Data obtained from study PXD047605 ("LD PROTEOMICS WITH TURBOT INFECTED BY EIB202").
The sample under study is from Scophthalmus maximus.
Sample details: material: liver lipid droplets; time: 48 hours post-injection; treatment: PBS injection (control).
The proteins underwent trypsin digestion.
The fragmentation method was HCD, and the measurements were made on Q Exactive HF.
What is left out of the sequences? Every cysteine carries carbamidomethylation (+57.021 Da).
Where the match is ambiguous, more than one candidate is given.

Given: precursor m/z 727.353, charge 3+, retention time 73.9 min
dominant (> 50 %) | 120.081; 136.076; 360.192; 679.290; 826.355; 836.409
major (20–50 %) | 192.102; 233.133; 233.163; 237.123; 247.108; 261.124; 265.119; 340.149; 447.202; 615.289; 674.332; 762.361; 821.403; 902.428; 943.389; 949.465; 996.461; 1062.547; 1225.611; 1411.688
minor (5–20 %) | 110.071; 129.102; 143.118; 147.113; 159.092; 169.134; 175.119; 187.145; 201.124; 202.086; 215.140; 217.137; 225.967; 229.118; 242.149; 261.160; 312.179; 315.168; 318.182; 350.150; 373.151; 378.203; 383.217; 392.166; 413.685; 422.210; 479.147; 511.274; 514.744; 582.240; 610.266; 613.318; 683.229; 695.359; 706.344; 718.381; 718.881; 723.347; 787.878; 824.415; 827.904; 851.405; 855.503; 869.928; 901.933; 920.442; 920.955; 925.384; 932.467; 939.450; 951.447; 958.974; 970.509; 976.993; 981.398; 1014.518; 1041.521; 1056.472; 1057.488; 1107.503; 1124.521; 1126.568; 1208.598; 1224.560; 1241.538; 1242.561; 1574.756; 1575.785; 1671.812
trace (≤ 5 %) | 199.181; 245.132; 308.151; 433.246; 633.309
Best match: YTLMPYWYLQFYQAHR [high, 99%]
PTMs: none
Theoretical neutral mass: 2179.0350 Da
Explained intensity: 54%
Cleavages seen: 14 of 15
Measured neutral mass: 2179.037 Da
Residues the ladder does not order: Y1-T2
Annotation: y1 (175.12); y2 (312.18); y3 (383.22); y4 (511.27); y5 (674.33); y6 (821.40); y7 (949.47); y8 (1062.55); y9 (1225.61); y9^2 (613.32); y10 (1411.69); y10^2 (706.34); y11 (1574.76); y11^2 (787.88); y12 (1671.81); y12^2 (836.41); y13^2 (901.93); b2 (265.12); b3 (378.20); y9-17 (1208.60); y12-17^2 (827.90); b2-18 (247.11); b3-18 (360.19); a2 (237.12); int TL-28 (187.15); int TL (215.14); int LM-28 (217.14); int LQ (242.15); int LM (245.13); int PY (261.12); int YW (350.15); int MPY (392.17); int PYW (447.20); int PYWY (610.27); int PYWYL (723.35); int PYWYLQ (851.41); immonium H (110.07); immonium F (120.08); immonium Y (136.08); immonium W (159.09); y13^2+i (902.43)
Looks chimeric with: LFGFTDM[Oxidation]DIQGIFPCM[Oxidation]QK (3+), giving y1 (147.11); b2 (261.16); b3 (318.18); y3 (422.21); y4 (582.24); y5 (679.29); y6 (826.36); y7 (939.45); b8 (943.39); y8 (996.46); b9 (1056.47); y9 (1124.52)